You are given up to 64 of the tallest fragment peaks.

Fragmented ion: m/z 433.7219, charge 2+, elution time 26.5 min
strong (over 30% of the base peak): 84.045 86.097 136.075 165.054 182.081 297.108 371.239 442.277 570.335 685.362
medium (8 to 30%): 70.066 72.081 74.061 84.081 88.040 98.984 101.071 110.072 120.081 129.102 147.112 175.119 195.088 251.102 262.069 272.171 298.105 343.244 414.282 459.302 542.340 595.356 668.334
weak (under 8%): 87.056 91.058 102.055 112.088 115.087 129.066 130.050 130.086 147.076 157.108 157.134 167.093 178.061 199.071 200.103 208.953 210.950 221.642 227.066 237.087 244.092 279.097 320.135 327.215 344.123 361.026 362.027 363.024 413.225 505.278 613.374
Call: RTIAQDY (prob. 85%)
Elemental formula: C37H59N11O13
Monoisotopic mass: 865.4294 Da
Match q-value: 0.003
From protein: Peroxiredoxin-1 (PRDX1, Q06830)
Protein positions: 110-116
Organism: Homo sapiens
Precursor neutral mass: 865.429 Da
Marked peaks:
74.061	immonium T
84.045	immonium Q-NH3
86.097	immonium L/I
88.040	immonium D
101.071	immonium Q
112.088	immonium R-NH3
136.075	immonium Y
182.081	y1
200.103	internal-AQ
221.642	b4 2+
244.092	internal-QD
279.097	y2-H2O
297.108	y2
343.244	a3
371.239	b3
414.282	a4
442.277	b4
542.340	a5
570.335	b5
668.334	b6-NH3
685.362	b6

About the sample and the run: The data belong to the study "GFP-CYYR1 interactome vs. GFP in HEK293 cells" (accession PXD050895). The sample under study is from Homo sapiens. Experimental condition: strain: HEK293; material: cell lysate; extract: GFP-Trap affinity pull-down. The protease here was trypsin. MS instrument: Q Exactive HF-X | fragmentation: HCD.